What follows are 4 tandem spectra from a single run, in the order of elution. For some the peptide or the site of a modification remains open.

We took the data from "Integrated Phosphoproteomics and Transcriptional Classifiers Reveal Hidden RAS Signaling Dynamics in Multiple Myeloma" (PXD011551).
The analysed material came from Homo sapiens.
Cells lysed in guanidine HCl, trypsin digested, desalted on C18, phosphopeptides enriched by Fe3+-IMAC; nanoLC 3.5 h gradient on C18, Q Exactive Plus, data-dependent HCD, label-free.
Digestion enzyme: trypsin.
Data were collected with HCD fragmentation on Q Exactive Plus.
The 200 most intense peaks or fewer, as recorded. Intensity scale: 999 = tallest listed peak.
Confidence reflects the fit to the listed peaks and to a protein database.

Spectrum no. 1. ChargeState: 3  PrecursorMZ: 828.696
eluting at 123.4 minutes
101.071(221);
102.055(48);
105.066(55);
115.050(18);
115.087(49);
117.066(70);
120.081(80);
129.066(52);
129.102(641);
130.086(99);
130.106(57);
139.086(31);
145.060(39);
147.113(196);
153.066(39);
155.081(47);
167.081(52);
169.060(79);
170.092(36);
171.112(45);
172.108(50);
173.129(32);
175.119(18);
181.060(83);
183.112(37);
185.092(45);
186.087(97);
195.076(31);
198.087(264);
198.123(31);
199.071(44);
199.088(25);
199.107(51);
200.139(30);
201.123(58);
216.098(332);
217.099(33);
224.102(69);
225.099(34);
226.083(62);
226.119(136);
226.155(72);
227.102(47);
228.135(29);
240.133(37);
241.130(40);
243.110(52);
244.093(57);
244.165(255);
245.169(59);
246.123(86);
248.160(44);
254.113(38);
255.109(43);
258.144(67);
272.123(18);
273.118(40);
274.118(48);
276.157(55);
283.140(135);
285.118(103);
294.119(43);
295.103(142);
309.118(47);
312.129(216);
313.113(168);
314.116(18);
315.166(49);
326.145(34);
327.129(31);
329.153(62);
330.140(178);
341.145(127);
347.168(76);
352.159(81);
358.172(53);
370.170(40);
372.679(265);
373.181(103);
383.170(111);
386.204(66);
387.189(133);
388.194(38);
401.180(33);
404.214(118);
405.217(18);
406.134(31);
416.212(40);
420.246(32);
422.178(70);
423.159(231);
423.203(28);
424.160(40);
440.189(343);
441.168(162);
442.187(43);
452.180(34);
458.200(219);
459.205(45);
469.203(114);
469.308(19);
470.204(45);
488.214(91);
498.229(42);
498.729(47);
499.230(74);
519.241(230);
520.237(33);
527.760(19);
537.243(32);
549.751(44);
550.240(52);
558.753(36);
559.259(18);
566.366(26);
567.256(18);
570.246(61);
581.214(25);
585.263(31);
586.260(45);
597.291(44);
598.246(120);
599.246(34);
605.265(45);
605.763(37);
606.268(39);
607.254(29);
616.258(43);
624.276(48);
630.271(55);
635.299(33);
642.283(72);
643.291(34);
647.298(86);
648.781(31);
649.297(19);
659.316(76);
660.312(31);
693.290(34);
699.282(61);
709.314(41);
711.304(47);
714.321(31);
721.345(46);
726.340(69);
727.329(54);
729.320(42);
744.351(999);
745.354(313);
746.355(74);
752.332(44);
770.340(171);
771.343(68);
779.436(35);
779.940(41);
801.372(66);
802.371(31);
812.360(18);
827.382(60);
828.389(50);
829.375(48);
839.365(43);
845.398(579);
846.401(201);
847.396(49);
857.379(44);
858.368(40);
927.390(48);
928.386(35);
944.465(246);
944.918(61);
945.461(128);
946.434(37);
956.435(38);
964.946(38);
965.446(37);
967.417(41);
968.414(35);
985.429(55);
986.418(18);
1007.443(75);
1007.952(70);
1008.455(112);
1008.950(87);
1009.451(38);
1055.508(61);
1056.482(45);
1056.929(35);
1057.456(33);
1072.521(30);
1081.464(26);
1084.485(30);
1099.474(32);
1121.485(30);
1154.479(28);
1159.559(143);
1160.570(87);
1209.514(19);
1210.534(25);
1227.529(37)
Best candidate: QGGSQPSSFS(+79.97)PGQSQVTPQDQEK (prob. 0.80) or QGGSQPSS(+79.97)FSPGQSQVTPQDQEK (prob. 0.15)
Same sequence; the site is what is uncertain.
What each peak is, assuming the first: y6 (744.351), y1-H2O (129.102), y7 (845.398), b5-H2O (440.189), internal-SQ (216.098), y6 iso1 (745.354), y6++ (372.679), internal-SQ-H2O (198.087), y8 (944.465), y4 (519.241), a1 (101.071), b5 (458.200), b4-H2O (312.129), y7 iso1 (846.401), y1 (147.113), b4 (330.140), b4-NH3 (313.113), b5-NH3 (441.168), y10 (1159.559), internal-QP (226.119), internal-PGQ (283.140), y3-NH3 (387.189), y8 iso1 (945.461), internal-PQD (341.145), internal-PQDQE (598.246), y3 (404.214), internal-PQDQ (469.203), y6++ iso1 (373.181), y1-NH3 (130.086), b2 (186.087), y10 iso1 (1160.570), y5 (647.298), imm F (120.081), b2-NH3 (169.060), y6 iso2 (746.355), b7 (642.283), internal-GS-CO (117.066), y6-H2O (726.340), y2-H2O (258.144), y3-H2O (386.204), b3-NH3 (226.083), y9-NH3 (1055.508), internal-VT (201.123), internal-QD (244.093), y1-H2O iso1 (130.106), y5-NH3 (630.271), y2 (276.157), y6-NH3 (727.329), internal-PS-H2O (167.081), b3 (243.110), internal-TP (199.107), internal-SQV (315.166), b7-H2O (624.276), imm E (102.055), internal-PG (155.081), b8-H2O (711.304), y13++ (721.345), internal-PS (185.092), internal-TP-CO (171.112), b5 iso1 (459.205), internal-PQDQ iso1 (470.204), internal-GSQ-H2O (255.109), internal-PGQSQ (498.229), b8 (729.320), internal-GSQ (273.118), internal-GSQP (370.170), b9-H2O (858.368), internal-SQVT (416.212), internal-GS (145.060), y3-NH3 iso1 (388.194), y18-H3PO4++ (964.946), internal-PSS-H2O (254.113), internal-VT-H2O (183.112), y18-H3PO4++ iso1 (965.446), b13-H3PO4 (1227.529), b7 iso1 (643.291), internal-PQDQE iso1 (599.246), b3-H2O (225.099), y11-H2O++ (635.299), internal-SQ iso1 (217.099), internal-GQSQ (401.180), b6-H2O (537.243), internal-VT-CO (173.129), b12-H3PO4 (1099.474), internal-QP-CO (198.123), y20++ (1121.485), y9 (1072.521), internal-QV-CO (200.139), internal-QV (228.135), y7++ (423.203), internal-SQ-H2O iso1 (199.088), y9-H2O++ (527.760), b4-NH3 iso1 (314.116), y3 iso1 (405.217), internal-PSS (272.123), internal-GG (115.050)

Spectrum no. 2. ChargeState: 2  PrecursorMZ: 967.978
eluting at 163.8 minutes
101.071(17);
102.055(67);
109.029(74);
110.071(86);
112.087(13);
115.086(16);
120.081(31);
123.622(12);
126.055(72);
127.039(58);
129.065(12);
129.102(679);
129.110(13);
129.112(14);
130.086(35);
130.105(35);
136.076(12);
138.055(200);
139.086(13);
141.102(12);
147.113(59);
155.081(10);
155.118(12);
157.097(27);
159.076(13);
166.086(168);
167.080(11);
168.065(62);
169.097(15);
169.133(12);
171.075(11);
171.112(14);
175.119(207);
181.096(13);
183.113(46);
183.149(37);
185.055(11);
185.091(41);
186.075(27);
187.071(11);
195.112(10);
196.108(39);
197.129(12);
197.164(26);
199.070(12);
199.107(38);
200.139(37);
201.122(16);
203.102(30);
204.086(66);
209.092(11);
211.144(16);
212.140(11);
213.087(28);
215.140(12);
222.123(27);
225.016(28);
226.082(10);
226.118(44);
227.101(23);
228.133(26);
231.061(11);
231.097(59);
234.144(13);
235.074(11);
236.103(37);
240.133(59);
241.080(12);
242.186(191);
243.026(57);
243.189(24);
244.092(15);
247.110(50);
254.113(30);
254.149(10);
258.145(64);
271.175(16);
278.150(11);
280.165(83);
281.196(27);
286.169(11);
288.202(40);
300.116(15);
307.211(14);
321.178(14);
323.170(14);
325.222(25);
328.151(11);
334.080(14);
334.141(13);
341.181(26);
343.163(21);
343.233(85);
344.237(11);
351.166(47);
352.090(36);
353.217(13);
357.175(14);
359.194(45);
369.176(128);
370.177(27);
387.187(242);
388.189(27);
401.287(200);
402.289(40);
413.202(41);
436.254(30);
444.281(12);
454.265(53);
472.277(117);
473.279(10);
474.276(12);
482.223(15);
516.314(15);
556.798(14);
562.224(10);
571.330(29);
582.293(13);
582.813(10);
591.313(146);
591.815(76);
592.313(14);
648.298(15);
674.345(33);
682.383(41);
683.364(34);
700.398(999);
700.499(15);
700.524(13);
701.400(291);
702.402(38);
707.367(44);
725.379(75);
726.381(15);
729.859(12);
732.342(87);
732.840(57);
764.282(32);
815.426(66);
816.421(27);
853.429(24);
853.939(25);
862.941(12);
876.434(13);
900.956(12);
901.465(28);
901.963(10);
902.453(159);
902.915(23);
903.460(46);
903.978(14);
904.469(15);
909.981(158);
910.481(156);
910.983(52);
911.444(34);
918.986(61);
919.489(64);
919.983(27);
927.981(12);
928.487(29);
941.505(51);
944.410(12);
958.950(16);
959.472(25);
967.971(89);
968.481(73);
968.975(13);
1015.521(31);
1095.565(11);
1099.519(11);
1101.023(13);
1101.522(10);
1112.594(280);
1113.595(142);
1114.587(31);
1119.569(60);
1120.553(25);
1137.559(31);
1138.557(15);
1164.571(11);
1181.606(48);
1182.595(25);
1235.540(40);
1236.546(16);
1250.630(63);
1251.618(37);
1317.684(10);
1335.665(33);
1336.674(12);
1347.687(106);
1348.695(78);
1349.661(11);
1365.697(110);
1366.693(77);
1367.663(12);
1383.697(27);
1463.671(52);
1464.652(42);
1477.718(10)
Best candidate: IKTEPSS(+79.97)PLSDPSDIIR (prob. 0.95)
What each peak is: y6 (700.398), y6 iso1 (701.400), y10 (1112.594), y1 (175.119), y3 (401.287), b2 (242.186), y8 (902.453), y11-H3PO4++ (591.313), y10 iso1 (1113.595), b4 (472.277), y13-H3PO4 (1365.697), parent++ (967.971), y13++ (732.342), b3 (343.233), y13-H3PO4 iso1 (1366.693), y11-H3PO4++ iso1 (591.815), b7-H3PO4 (725.379), parent++ iso1 (968.481), imm E (102.055), y7 (815.426), parent-H3PO4++ iso1 (919.489), parent-H3PO4++ (918.986), internal-TE (231.097), y13++ iso1 (732.840), b4-H2O (454.265), y13 (1463.671), y11-H3PO4 (1181.606), internal-LS-H2O (183.113), y8 iso1 (903.460), internal-KTE (359.194), internal-PLSD (413.202), internal-PS (185.091), y6-H2O (682.383), y2 (288.202), y3 iso1 (402.289), internal-EP-CO (199.107), y6 iso2 (702.402), internal-PL-CO (183.149), internal-PSS(+79.97) (352.090), internal-TE-CO (203.102), internal-DP (213.087), internal-PS-CO (157.097), parent-H3PO4++ iso2 (919.983), internal-KTE-H2O (341.181), b3-H2O (325.222), parent-NH3++ (959.472), b2 iso1 (243.189), y16-NH3++ (902.915), internal-EP (227.101), internal-LS (201.122), internal-PL (211.144), y2-NH3 (271.175), y4 (516.314), b7-H3PO4 iso1 (726.381), internal-SDP (300.116), y8 iso2 (904.469), y11-H3PO4++ iso2 (592.313), internal-PSS(+79.97)-H2O (334.080), y10++ (556.798), imm R (129.112), parent++ iso2 (968.975), imm R-NH3 (112.087), a4 (444.281), y10-NH3 (1095.565), internal-EP-H2O (209.092), internal-PS-H2O (167.080), internal-TEP (328.151), b3 iso1 (344.237), internal-PSS(+79.97)PL (562.224), b4 iso1 (473.279)

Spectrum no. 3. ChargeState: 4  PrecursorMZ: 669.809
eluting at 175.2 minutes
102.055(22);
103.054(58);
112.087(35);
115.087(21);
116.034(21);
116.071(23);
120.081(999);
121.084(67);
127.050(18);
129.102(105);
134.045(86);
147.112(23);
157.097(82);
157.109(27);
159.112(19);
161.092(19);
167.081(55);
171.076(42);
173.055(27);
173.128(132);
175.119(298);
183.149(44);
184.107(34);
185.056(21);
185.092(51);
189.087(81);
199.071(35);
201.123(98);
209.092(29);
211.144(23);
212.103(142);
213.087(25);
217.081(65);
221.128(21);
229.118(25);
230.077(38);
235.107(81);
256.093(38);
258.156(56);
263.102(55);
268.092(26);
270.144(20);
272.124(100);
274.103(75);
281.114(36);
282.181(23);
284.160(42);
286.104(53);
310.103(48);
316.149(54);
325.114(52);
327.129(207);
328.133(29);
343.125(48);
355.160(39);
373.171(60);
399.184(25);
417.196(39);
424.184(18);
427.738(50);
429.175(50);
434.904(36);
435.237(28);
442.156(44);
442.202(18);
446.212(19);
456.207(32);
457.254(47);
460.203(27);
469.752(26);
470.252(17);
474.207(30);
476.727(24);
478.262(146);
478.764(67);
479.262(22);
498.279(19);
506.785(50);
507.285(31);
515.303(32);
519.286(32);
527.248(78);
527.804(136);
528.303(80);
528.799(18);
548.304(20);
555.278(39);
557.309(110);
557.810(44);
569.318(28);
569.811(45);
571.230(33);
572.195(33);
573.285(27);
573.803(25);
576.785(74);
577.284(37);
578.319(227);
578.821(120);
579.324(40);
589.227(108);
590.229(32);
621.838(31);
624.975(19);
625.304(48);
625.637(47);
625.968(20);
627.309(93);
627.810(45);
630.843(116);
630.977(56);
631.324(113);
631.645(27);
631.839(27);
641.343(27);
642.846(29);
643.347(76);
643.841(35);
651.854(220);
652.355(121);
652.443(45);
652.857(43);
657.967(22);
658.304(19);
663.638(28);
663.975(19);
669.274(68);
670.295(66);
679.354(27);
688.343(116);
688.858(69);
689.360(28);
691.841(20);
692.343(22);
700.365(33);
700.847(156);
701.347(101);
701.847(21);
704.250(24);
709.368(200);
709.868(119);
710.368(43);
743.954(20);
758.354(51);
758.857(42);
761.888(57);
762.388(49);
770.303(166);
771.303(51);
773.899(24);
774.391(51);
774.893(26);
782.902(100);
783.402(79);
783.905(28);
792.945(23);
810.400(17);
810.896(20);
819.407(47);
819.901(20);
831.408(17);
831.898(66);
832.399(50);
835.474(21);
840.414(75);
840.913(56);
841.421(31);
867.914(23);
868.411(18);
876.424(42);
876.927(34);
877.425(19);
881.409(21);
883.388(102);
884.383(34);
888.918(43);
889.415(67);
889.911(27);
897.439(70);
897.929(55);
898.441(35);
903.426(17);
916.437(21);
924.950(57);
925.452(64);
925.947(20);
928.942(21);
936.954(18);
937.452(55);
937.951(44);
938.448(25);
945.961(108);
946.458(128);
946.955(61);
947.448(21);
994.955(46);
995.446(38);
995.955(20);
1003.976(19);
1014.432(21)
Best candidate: VGDTSLDPNDFDFTVTGRGS(+79.97)PSRR (prob. 0.95)
What each peak is: imm F (120.081), y1 (175.119), y11-H3PO4++ (578.319), y12-H3PO4++ (651.854), internal-DPN (327.129), y13-H3PO4++ (709.368), y12++ (700.847), y9-H3PO4++ (478.262), internal-PN (212.103), y10-H3PO4++ (527.804), internal-SL-CO (173.128), y17-H3PO4++ iso1 (946.458), y12-H3PO4++ iso1 (652.355), y11-H3PO4++ iso1 (578.821), y13-H3PO4++ iso1 (709.868), internal-PNDFD (589.227), y17-H3PO4++ (945.961), a2 (129.102), y12++ iso1 (701.347), y14-H3PO4++ (782.902), b3 (272.124), internal-SL (201.123), y11++ (627.309), b2 (157.097), internal-DF-CO (235.107), internal-TS (189.087), y10-H3PO4++ iso1 (528.303), y14-H3PO4++ iso1 (783.402), y9++ (527.248), internal-GDT (274.103), y15-H3PO4++ (840.414), y10++ (576.785), y16-H3PO4++ (897.439), y9-H3PO4++ iso1 (478.764), imm F iso1 (121.084), y15++ (889.415), y14++ (831.898), internal-DT (217.081), y17-H3PO4++ iso2 (946.955), b4 (373.171), y4++ (258.156), y15-H3PO4++ iso1 (840.913), internal-PS-H2O (167.081), internal-DF (263.102), internal-SLD (316.149), internal-PS (185.092), y13++ (758.354), y8-H3PO4++ (427.738), y14++ iso1 (832.399), y17++ (994.955), y11++ iso1 (627.810), internal-DPND (442.156), y12-H3PO4++ iso2 (652.857), y13-H3PO4++ iso2 (710.368), internal-TS-H2O (171.076), y13++ iso1 (758.857), y11-H3PO4++ iso2 (579.324), b6-H2O (555.278), b4-H2O (355.160), internal-DTSL (417.196), internal-GDT-H2O (256.093), internal-ND (230.077), y10++ iso1 (577.284), internal-DT-H2O (199.071), imm R-NH3 (112.087), internal-PN-CO (184.107), y4 (515.303), internal-PNDFD iso1 (590.229), y15-H3PO4++ iso2 (841.421), internal-DPN iso1 (328.133), y17+++ (663.638), y14-H3PO4++ iso2 (783.905), y1-H2O (157.109), b5 (460.203), b6 (573.285), y15++ iso1 (889.911), internal-GD (173.055), y6-H3PO4 (641.343), internal-DP (213.087), internal-LD (229.118), y8++ (476.727), y12-H2O++ iso1 (692.343), y9-H3PO4++ iso2 (479.262), y12++ iso2 (701.847), b9-H2O (881.409), y17-H3PO4++ iso3 (947.448), b10 (1014.432), y12-H2O++ (691.841), y4-NH3 (498.279), y17+++ iso1 (663.975), internal-TS-CO (161.092), y10-H3PO4++ iso2 (528.799)

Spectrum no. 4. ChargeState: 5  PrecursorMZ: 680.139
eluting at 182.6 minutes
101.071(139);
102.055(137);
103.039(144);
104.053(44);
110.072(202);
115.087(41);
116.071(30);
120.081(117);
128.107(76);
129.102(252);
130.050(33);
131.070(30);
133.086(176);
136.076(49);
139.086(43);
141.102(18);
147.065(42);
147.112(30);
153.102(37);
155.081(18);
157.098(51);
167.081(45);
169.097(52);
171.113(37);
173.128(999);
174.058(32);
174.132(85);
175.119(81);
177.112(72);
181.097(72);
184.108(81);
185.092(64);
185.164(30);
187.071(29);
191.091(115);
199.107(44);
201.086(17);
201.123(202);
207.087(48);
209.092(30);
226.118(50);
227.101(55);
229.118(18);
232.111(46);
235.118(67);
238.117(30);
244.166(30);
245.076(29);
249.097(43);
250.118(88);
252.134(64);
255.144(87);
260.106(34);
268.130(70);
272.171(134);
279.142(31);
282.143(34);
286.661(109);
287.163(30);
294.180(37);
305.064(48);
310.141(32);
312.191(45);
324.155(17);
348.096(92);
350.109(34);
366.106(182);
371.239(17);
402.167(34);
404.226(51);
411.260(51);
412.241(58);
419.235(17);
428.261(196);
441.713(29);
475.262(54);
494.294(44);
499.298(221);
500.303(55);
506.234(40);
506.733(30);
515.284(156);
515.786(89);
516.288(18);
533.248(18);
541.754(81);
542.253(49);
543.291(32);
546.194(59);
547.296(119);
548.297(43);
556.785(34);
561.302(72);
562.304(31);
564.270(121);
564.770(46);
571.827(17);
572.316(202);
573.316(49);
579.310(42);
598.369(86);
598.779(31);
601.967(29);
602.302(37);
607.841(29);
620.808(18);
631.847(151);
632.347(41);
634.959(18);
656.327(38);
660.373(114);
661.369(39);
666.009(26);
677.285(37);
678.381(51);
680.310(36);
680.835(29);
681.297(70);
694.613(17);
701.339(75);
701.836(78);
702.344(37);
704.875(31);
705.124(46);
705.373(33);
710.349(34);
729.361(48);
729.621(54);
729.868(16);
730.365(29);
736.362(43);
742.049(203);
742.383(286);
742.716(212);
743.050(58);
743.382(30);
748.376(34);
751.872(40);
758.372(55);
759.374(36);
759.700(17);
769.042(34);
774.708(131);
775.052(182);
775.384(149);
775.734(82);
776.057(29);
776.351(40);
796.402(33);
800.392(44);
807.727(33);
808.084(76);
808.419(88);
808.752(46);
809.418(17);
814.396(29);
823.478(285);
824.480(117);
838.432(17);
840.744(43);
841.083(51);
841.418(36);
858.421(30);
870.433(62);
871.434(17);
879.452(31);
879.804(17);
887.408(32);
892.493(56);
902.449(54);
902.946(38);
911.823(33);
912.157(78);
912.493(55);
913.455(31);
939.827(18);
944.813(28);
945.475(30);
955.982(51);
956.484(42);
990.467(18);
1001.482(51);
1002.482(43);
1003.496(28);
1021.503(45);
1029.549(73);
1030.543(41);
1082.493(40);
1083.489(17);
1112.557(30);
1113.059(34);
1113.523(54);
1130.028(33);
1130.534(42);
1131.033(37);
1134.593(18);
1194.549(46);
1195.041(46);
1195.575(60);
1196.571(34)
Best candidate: TVPST(+79.97)PTLVVPHRTDGFAEAIHS(+79.97)PQVAGVPR (prob. 0.50) or TVPS(+79.97)TPTLVVPHRTDGFAEAIHS(+79.97)PQVAGVPR (prob. 0.20) or TVPSTPT(+79.97)LVVPHRTDGFAEAIHS(+79.97)PQVAGVPR (prob. 0.10) or TVPSTPTLVVPHRT(+79.97)DGFAEAIHS(+79.97)PQVAGVPR (prob. 0.05)
Same sequence; the site is what is uncertain.
What each peak is, assuming the first: a2 (173.128), y8 (823.478), y5 (499.298), imm H (110.072), b2 (201.123), y4 (428.261), internal-PST(+79.97) (366.106), y10-H3PO4++ (515.284), imm Q (101.071), imm E (102.055), y2 (272.171), y21+++ (774.708), y10++ (564.270), y8 iso1 (824.480), imm F (120.081), internal-PST(+79.97)-H2O (348.096), y10-H3PO4++ iso1 (515.786), y2-NH3 (255.144), y6 (598.369), a2 iso1 (174.132), y1 (175.119), y10-H3PO4 (1029.549), b22-NH3++ (1195.575), y8++ (412.241), y9-H3PO4 (892.493), y5 iso1 (500.303), internal-PTLV (411.260), y10++ iso1 (564.770), internal-PTL (312.191), y10-H3PO4 iso1 (1030.543), y12++ (656.327), internal-PST(+79.97)PTL (677.285), internal-PTL-H2O (294.180), y22+++ (807.727), y16++ (858.421), y11++ (620.808), y10-H3PO4++ iso2 (516.288), y9 (990.467), y11-H3PO4++ (571.827), y3 (371.239)